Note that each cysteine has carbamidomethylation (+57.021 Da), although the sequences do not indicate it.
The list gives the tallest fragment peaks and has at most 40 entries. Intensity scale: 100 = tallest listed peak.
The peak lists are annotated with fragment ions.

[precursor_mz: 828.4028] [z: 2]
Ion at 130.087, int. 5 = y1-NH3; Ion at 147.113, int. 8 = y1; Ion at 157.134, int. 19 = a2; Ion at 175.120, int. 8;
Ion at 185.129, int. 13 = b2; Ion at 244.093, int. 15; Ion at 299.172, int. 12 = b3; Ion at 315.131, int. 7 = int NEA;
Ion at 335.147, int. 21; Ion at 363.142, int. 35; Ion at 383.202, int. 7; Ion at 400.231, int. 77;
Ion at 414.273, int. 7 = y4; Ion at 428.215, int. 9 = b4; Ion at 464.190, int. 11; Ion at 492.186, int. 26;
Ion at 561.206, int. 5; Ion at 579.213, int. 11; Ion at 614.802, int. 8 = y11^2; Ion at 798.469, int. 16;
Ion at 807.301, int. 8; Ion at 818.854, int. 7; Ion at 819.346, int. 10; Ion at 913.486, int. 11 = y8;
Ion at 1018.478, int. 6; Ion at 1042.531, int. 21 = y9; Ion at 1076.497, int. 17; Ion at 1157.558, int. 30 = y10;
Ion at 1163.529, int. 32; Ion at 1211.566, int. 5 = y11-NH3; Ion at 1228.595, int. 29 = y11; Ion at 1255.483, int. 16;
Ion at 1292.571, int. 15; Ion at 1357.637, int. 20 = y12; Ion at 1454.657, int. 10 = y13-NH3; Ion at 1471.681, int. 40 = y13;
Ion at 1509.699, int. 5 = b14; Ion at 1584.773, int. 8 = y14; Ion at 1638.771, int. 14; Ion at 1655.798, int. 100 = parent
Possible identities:
#1 ALNEADEDNNRGPLK (confidence 99%)
Chemical formula: C67H110N22O27 | Calculated monoisotopic mass: 1654.7911 Da | Precursor error: -0.0 ppm | Bonds covered: 9 of 14 | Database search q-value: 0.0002 | Protein's organism: Streptomyces rimosus | Precursor neutral mass: 1654.791 Da | Residues the ladder does not order: D8-R11, G12-L14

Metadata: The origin of the sample is Streptomyces rimosus subsp. rimosus. Conditions of this sample: material: cells. Proteins were digested with trypsin. Mass spectrometer: Q Exactive HF. Note that fragments of known charge are reported as if singly charged.